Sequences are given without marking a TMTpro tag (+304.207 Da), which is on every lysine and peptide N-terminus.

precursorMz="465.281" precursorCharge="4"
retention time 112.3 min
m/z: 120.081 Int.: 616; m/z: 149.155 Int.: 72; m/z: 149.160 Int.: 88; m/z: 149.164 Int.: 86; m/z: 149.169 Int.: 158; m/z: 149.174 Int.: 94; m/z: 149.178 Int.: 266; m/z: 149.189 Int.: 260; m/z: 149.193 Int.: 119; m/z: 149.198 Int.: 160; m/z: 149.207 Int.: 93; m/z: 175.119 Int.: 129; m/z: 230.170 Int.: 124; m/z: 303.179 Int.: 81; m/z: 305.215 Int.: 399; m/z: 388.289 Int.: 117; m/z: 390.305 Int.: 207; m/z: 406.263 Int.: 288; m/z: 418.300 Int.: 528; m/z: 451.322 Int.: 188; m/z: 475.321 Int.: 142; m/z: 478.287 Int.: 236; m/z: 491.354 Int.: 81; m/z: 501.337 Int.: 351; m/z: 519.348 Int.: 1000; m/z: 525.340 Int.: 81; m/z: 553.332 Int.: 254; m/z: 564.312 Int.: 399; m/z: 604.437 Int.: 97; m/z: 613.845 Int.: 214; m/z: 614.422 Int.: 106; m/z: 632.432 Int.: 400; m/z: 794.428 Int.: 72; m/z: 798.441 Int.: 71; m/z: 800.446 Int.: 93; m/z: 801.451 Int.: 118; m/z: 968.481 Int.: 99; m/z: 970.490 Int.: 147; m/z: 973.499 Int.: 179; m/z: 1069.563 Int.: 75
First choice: LTIVGDGKYGAR, probability 99%
Theoretical neutral mass: 1857.0969 Da
Matched intensity: 51%
Cleavages seen: 7 of 11
Source protein: Glutamate receptor 2 (Gria2, P23819)
Residues: 463-474
Taxon: Mus musculus
Measured neutral mass: 1857.095 Da
Order not fixed by the main ion series: G5-D6, G7-Y9, G10-A11
Interpreted peaks: 175.12 -> y1; 303.18 -> y3; 305.22 -> intact tag; 390.31 -> a1; 418.30 -> b1; 478.29 -> y6^2; 491.35 -> a2; 501.34 -> b2-H2O; 519.35 -> b2; 564.31 -> y8^2; 604.44 -> a3; 613.85 -> y9^2; 614.42 -> b3-H2O; 632.43 -> b3

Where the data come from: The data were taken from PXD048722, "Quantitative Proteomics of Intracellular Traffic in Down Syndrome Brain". The sample material stems from Mus musculus. Proteolysis: trypsin. Instrument: Orbitrap Fusion.